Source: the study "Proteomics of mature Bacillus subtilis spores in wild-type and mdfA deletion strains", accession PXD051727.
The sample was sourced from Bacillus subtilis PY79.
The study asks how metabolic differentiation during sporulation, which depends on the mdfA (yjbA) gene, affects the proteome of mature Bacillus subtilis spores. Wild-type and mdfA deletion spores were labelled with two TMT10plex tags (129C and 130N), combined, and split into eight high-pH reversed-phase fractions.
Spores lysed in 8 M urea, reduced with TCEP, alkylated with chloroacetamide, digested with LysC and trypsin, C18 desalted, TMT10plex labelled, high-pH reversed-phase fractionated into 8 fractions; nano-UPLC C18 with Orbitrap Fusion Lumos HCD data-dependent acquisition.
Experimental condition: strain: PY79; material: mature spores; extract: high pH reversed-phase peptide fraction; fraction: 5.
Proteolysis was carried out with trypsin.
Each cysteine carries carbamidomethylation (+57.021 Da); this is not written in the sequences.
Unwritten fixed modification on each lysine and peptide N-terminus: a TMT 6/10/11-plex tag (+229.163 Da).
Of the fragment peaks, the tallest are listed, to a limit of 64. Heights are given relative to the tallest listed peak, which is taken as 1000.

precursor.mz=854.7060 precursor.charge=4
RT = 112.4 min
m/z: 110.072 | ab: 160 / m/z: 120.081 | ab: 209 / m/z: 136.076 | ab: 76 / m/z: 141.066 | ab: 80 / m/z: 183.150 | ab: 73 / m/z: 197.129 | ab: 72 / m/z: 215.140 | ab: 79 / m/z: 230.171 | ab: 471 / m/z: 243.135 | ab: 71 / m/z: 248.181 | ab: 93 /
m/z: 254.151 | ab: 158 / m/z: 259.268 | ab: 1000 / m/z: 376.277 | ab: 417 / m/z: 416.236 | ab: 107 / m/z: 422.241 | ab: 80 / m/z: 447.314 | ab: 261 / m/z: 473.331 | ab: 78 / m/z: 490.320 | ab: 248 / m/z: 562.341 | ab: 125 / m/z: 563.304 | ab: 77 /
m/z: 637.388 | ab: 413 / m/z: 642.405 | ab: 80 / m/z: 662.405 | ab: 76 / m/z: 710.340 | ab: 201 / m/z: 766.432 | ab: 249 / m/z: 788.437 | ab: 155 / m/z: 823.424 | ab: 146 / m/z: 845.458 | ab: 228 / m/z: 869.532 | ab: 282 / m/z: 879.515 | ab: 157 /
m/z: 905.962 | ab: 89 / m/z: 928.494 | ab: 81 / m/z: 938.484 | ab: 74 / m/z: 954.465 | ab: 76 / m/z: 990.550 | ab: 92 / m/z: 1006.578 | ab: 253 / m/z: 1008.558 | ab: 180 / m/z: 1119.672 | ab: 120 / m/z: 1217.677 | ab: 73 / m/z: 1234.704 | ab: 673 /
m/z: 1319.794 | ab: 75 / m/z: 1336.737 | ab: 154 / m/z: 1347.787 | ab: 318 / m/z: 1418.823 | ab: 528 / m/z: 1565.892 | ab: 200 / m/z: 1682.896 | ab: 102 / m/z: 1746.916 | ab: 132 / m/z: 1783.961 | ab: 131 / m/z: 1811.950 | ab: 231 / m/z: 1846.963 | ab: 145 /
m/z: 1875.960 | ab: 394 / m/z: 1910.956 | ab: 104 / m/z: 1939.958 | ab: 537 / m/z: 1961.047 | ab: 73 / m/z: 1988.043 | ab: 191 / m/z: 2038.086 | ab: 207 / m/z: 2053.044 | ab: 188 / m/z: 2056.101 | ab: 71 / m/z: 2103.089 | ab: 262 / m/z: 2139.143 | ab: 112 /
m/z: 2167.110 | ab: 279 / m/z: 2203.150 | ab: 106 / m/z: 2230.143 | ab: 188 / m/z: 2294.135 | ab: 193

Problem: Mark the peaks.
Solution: 120.081 Imm-F | 230.171 tag ion | 376.277 y1 | 416.236 b2 | 490.320 y2 | 563.304 b3 | 637.388 y3 | 710.340 b4 | 766.432 y4 | 823.424 b5 | 879.515 y5 | 905.962 b13++ | 954.465 b6 | 990.550 y6-H2O | 1008.558 y6 | 1336.737 b9 | 1746.916 b13-CH4SO | 1875.960 b14-CH4SO | 1939.958 b14 | 2053.044 b15 | 2103.089 b16-CH4SO

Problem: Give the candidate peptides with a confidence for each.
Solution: ADFM[Oxidation]LMILRPTM[Oxidation]EELNQIELEFNK (0.90)
Probable co-eluting peptide: LIGELNHIDLAFLPIGDNFTM[Oxidation]GPEDAK (4+, m/z 854.46): 447.314 y2 | 562.341 y3 | 642.405 b4 | 788.437 y5 | 845.458 y6 | 869.532 b6 | 1119.672 b8 | 1234.704 b9 | 1347.787 b10 | 1418.823 b11 | 1565.892 b12